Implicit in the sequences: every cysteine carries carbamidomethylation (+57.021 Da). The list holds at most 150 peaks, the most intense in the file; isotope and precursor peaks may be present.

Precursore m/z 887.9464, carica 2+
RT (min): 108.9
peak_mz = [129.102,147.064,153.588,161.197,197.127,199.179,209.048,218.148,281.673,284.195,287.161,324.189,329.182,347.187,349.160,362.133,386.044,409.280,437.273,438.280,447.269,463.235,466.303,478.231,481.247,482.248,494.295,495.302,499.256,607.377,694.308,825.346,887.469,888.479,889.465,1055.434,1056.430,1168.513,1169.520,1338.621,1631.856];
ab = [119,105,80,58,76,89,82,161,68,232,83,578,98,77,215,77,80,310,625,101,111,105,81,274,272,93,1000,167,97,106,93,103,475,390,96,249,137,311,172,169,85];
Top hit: (-17.03)-QVLLGILTEMTDMEAK
How sure: confident, 99%
Also possible: none in contention
Formula: C77H131N17O26S2 | Precursor error: -6.2 ppm | Bond coverage: 10 of 15 | Protein: Uncharacterized protein (NITMOv2_1962, A0A0K2GBY4) | Protein positions: 98-113 | Species: Nitrospira moscoviensis | Observed mass: 1773.878 Da | Residues the ladder does not order: Q1-L3, T8-E9, T11-D12, A15-K16
Peak labels: 218.148 [y2], 347.187 [y3], 478.231 [y4], 694.308 [y6], 825.346 [y7], 1055.434 [y9], 1168.513 [y10], 1338.621 [y12], 324.189 [b3], 437.273 [b4], 494.295 [b5], 607.377 [b6], 129.102 [y1-H2O], 329.182 [y3-H2O], 409.280 [a4], 466.303 [a5], 284.195 [LLG internal], 438.280 [b4 isotope], 495.302 [b5 isotope], 1056.430 [y9 isotope], 1169.520 [y10 isotope]

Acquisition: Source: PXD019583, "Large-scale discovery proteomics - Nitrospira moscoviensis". The sample derives from Nitrospira moscoviensis. Sample details: run type: fraction series; strain: M-1; genome: NZ_CP011801.1; material: cells; medium: NOB mineral salts medium with nitrite; setting: membrane bioreactor, steady state; extract: soluble protein fraction, high pH reversed-phase fractionated; fraction: high pH fraction 6. Digestion of the proteins employed trypsin. MS/MS acquired on Q Exactive.